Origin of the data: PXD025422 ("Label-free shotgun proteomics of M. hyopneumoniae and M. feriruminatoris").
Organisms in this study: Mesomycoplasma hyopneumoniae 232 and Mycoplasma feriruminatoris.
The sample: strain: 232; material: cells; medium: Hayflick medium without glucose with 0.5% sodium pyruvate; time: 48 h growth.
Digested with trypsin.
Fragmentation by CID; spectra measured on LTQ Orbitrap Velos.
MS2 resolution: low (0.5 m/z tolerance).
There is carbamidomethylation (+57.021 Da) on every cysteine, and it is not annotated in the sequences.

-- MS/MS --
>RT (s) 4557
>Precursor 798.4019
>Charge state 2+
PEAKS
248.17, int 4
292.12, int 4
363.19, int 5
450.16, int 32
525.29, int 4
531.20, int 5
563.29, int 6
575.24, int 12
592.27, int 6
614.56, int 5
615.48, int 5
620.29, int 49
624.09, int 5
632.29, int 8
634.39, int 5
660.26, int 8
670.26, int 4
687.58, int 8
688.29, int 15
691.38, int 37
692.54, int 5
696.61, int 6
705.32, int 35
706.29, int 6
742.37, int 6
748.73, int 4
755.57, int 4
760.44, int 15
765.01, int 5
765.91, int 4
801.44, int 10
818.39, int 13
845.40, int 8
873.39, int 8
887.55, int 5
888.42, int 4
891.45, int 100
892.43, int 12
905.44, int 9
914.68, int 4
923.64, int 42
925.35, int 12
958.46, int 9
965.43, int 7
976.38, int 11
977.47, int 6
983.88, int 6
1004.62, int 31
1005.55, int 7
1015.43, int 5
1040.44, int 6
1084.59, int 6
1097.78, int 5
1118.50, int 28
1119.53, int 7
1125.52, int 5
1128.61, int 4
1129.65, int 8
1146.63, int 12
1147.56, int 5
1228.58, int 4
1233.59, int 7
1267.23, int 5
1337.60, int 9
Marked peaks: {"248.17": "y(2)", "363.19": "y(3)", "450.16": "y(4)", "563.29": "y(5)", "575.24": "b(5)-17", "592.27": "b(5)", "620.29": "y(6)", "688.29": "b(6)-17", "691.38": "y(7)", "692.54": "y(7) 13C", "705.32": "b(6)", "706.29": "b(6) 13C", "760.44": "y(8)-18", "801.44": "b(7)-17", "818.39": "b(7)", "873.39": "y(9)-18", "887.55": "b(8)-18", "891.45": "y(9)", "892.43": "y(9) 13C", "905.44": "b(8)", "958.46": "b(9)-18", "976.38": "b(9)", "977.47": "b(9) 13C", "1004.62": "y(10)", "1015.43": "b(10)-18", "1118.50": "y(11)", "1119.53": "y(11) 13C", "1128.61": "b(11)-18", "1129.65": "b(11)-17", "1146.63": "b(11)", "1147.56": "b(11) 13C", "1228.58": "y(12)-18", "1233.59": "b(12)"}
Likeliest peptide: ADYQNLLSAGISDTK
Estimated confidence: secure
Chemical formula: C68H110N18O26
Monoisotopic mass: 1594.7839 Da
Precursor mass error: +3.4 ppm
Explained intensity: 71%
Bond coverage: 10 of 14
Protein: P146 adhesin like-protein, p97 paralog (p146, Q5ZZM3)
Residues: 901-915
Organism: Mesomycoplasma hyopneumoniae
Cleavage: one end was not made by the enzyme